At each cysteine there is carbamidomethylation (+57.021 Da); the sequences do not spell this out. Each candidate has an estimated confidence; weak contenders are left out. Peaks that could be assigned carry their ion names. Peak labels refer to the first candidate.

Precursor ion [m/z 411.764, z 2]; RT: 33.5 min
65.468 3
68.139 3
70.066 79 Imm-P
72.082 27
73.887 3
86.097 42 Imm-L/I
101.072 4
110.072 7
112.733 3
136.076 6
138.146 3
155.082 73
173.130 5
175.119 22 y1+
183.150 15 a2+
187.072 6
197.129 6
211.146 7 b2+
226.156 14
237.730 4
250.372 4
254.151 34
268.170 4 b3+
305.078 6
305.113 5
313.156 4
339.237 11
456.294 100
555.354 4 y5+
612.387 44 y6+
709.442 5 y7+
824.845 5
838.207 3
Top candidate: IPGLPGIR, probability 95%
Modified residues: none
Calculated monoisotopic mass: 821.5123 Da
Explained intensity: 40%
Protein match: Uncharacterized protein (SMACR_12787, A0A8S8ZMH5)
Taxon: Sordaria macrospora
Residues whose order the peaks leave open: L4-I7

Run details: This one is from Sordaria macrospora. Sample conditions: genotype: wild type; medium: SWG medium. Enzyme used for proteolysis: trypsin. Instrument used: Q Exactive HF. Fragmentation used: HCD.